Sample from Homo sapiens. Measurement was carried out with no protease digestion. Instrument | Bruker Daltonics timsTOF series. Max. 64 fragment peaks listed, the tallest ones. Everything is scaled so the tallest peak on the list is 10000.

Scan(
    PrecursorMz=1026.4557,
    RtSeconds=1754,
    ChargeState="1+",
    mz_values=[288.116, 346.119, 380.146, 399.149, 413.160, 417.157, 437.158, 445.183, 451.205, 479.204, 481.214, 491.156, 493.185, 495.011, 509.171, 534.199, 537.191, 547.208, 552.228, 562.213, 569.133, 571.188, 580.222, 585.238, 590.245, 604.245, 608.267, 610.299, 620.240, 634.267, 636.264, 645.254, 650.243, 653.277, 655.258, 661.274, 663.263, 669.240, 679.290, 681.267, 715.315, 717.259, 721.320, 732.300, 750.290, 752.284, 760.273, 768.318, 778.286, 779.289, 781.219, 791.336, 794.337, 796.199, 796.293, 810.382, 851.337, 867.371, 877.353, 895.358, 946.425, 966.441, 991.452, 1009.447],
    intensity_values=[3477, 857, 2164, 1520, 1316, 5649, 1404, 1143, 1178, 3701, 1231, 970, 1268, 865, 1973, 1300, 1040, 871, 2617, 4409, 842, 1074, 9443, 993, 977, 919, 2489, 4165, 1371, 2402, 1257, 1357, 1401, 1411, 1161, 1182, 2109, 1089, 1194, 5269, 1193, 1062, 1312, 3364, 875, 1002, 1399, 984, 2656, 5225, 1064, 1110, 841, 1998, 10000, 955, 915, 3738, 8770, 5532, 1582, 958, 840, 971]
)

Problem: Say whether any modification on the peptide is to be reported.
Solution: No modification to report.

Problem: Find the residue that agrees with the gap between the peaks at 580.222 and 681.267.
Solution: Here the gap is 101.045, a match for threonine (T) with its residue mass of 101.048.

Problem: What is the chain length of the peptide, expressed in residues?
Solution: Length: 9 residues.

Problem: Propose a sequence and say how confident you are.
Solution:
1. SEAEYTDVL, secure

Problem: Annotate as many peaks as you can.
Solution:
- 288.116: b3
- 380.146: internal YTD
- 399.149: b4-H2O
- 417.157: b4
- 479.204: internal YTDV
- 493.185: internal EAEY
- 552.228: a5
- 562.213: b5-H2O
- 580.222: b5
- 610.299: y5
- 653.277: a6
- 663.263: b6-H2O
- 681.267: b6
- 778.286: b7-H2O
- 796.293: b7
- 810.382: y7
- 867.371: a8
- 877.353: b8-H2O
- 895.358: b8

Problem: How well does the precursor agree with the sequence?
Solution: The theoretical value, m/z 1026.4626, yields a relative error of -6.7 ppm.

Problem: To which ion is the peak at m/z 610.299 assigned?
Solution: The ion observed at m/z 610.299 is y5. It represents the last 5 residues (YTDVL), charge 1+.

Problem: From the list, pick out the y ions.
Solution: y5 and y7.